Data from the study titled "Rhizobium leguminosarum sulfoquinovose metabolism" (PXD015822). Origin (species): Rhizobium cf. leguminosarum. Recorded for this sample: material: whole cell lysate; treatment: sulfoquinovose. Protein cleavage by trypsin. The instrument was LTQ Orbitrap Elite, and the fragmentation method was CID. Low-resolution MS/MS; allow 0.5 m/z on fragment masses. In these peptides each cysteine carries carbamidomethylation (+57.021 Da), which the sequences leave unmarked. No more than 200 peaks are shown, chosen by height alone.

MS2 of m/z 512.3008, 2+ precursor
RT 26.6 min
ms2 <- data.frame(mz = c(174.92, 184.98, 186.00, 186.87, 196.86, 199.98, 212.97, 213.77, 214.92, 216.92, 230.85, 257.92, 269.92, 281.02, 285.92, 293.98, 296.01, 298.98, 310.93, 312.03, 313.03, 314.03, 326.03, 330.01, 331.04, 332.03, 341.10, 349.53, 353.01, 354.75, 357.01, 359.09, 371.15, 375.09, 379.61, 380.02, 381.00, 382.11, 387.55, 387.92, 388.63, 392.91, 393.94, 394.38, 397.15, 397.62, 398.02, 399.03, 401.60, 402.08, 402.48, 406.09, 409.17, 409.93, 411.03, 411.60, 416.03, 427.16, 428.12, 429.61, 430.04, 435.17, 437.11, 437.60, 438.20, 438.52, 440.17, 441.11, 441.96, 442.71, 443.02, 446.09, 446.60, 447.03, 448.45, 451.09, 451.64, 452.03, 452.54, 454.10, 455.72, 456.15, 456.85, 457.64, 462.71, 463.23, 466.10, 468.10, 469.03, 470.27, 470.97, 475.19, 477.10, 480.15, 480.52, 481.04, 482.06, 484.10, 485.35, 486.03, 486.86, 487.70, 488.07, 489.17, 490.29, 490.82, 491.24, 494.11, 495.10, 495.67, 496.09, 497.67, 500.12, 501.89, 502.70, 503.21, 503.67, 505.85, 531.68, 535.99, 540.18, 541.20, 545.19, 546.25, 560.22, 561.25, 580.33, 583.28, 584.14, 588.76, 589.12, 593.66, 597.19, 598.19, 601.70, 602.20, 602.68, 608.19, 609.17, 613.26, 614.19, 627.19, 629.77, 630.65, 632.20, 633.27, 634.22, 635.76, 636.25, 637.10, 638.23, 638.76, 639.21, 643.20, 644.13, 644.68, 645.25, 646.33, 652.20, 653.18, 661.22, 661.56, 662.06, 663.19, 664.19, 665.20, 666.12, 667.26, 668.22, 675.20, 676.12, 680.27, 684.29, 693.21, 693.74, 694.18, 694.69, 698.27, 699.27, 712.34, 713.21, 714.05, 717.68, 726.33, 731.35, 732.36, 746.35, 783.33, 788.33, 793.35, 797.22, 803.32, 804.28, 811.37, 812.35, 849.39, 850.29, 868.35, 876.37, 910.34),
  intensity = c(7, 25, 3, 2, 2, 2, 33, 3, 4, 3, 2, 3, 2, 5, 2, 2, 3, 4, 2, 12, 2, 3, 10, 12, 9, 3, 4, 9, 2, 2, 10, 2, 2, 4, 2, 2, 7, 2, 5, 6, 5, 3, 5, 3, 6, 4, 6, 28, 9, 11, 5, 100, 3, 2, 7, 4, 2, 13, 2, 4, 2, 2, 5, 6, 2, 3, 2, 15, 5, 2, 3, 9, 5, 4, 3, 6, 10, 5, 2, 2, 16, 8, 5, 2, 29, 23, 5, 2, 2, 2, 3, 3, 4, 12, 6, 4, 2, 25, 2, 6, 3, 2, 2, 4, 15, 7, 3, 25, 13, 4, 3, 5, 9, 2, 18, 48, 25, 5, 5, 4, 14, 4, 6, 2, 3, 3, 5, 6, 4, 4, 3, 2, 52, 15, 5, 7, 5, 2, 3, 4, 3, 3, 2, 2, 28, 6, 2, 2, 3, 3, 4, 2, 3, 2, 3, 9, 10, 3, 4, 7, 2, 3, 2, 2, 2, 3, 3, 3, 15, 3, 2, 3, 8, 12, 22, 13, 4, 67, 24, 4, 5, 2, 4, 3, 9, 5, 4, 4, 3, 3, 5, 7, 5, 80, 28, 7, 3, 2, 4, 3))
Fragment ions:
- 312.03: y2
- 441.11: y3
- 540.18: y4
- 597.19: y5
- 698.27: y6
- 811.37: y7
- 406.09: y7(2+)
- 455.72: y8(2+)
- 212.97: b2
- 326.03: b3
- 427.16: b4
- 484.10: b5
- 583.28: b6
- 712.34: b7
- 849.39: b8
- 184.98: a2
- 684.29: a7
- 503.21: precursor-H2O(2+)
- 428.12: b4 13C
- 441.96: y3 13C
- 541.20: y4 13C
- 598.19: y5 13C
- 699.27: y6 13C
- 812.35: y7 13C
- 850.29: b8 13C
Top hit: IVITGVEHR, 0.99
PTMs: none | Molecular formula: C45H78N14O13 | Precursor error: -0.2 ppm | Intensity explained: 40% | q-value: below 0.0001 | Precursor neutral mass: 1022.587 Da